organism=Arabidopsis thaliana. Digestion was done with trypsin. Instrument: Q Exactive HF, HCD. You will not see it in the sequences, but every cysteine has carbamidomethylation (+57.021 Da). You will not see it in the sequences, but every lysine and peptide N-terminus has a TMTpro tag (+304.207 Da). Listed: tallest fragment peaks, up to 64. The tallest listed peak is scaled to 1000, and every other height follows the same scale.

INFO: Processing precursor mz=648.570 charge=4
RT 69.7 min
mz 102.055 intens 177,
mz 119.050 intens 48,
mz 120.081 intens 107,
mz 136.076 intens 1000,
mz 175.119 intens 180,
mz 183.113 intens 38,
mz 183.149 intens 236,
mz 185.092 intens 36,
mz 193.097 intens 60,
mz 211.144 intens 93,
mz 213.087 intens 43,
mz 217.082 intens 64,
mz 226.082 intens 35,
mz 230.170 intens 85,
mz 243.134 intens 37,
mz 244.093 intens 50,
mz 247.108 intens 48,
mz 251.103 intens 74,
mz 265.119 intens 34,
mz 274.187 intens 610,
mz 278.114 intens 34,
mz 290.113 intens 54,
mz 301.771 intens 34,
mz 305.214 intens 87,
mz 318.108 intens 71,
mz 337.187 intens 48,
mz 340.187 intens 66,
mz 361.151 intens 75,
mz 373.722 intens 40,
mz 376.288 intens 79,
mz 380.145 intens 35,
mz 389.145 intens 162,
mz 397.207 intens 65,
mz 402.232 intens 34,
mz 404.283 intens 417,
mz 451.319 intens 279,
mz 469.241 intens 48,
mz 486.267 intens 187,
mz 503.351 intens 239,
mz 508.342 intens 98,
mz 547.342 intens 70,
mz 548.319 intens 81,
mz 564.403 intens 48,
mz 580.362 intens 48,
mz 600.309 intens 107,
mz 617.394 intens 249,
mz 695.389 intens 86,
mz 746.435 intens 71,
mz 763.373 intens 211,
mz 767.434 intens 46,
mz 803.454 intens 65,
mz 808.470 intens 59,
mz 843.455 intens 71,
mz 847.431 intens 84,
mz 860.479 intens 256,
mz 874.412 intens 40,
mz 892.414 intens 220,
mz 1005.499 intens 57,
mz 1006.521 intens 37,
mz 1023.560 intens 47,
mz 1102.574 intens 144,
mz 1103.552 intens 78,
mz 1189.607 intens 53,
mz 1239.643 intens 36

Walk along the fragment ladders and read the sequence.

Neutral mass 2590.251 Da (precursor m/z 648.570, 4+).

Start at 19.018 (water plus a proton) and follow the y series from the C-terminus:
y1 175.119: +156.101 = R
y2 274.187: +99.068 = V
y4 486.267: +212.080 = perhaps D + P (order unknown)
y5 600.309: +114.042 = N
y6 763.373: +163.064 = Y
y7 892.414: +129.041 = E
y8 1005.499: +113.085 = L/I
How far from the last y ion to MH+? 1585.76 = residues not identified by this step

The b-ion series, read from the N-terminus, with a start of 1.007 (one proton):
b1 404.283: +403.276 = V with the terminal +304.21
b2 503.351: +99.068 = V
b3 617.394: +114.043 = N
b4 746.435: +129.041 = E
b5 803.454: +57.019 = G
b6 860.479: +57.025 = G

Given the precursor mass, the b ion at 860.479 and the y ion at 1005.499 break bonds that are 726.29 apart: residues not identified by this step

Together the steps give VVNEGG{726.29}LEYN{212.080}VR, with each open stretch written as its mass. Mass does not tell L from I, so L stands for either.

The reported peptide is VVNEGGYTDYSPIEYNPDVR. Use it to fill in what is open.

- YTDYSP: calculated 726.286, observed 726.29
- PD: calculated 212.080, observed 212.080
The whole peptide comes to 2590.251 Da, against 2590.251 measured.

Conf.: 0.99
Ion assignments:
136.076: Imm-Y
274.187: y2
404.283: b1
860.479: b6
617.394: b3
503.351: b2
183.149: int. PI-28
892.414: y7
763.373: y6
486.267: y4
175.119: y1
102.055: Imm-E
600.309: y5
211.144: int. PI
305.214: cleaved tag
376.288: a1
251.103: int. YS
843.455: b6-17
746.435: b4
340.187: int. PIE
803.454: b5
217.082: int. TD
1005.499: y8
244.093: int. NE
247.108: int. YT-18
469.241: y4-17
213.087: int. PD
874.412: y7-18
243.134: int. IE
1006.521: b7-17
185.092: int. SP
380.145: int. YTD
226.082: int. NE-18
278.114: int. YN
265.119: int. YT